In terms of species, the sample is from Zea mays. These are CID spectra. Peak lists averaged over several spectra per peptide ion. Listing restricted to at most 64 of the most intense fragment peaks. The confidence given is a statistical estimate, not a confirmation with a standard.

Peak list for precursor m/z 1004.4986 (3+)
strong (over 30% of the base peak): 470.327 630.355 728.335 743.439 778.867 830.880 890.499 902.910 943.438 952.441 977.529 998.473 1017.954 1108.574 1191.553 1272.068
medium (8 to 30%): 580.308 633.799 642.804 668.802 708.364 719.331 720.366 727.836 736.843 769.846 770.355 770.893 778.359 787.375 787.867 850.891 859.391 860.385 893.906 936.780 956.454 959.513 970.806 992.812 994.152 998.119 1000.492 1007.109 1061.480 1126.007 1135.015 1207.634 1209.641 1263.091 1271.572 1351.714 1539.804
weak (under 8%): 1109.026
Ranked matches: {"ARPPSAGASGTETTSTTSGSVMSFLC(+57.02)PLLK": "very high, 99%"}
Mods: carbamidomethylation on C26; Calculated monoisotopic mass: 3010.4740 Da; Intensity explained: 79%; Residues whose order the peaks leave open: A1-A6, G7-A8, G10-T14, S15-T16, P27-K30
Marked peaks: 630.355 [y5], 943.438 [b21-H2O(2+)], 470.327 [y4], 890.499 [y7], 977.529 [y8], 1108.574 [y9], 952.441 [b21(2+)], 998.473 [precursor-H2O(3+)], 778.867 [b17-NH3(2+)], 1191.553 [b25(2+)], 830.880 [b18(2+)], 743.439 [y6], 902.910 [b20(2+)], 1017.954 [b22(2+)], 728.335 [b16-NH3(2+)], 956.454 [y18-H2O(2+)], 727.836 [b16-H2O(2+)], 736.843 [b16(2+)], 893.906 [b20-H2O(2+)], 778.359 [b9-NH3], 787.867 [b17(2+) iso1], 633.799 [b14-H2O(2+)], 1207.634 [y10], 1351.714 [y12], 850.891 [b19-NH3(2+)], 1135.015 [b24(2+)], 1061.480 [b23(2+)], 1539.804 [y14], 1126.007 [b24-H2O(2+)], 642.804 [b14(2+)], 787.375 [b17(2+)], 1271.572 [b26(2+)], 859.391 [b19(2+)], 959.513 [y8-H2O], 580.308 [b6], 708.364 [b8], 1109.026 [y21(2+)]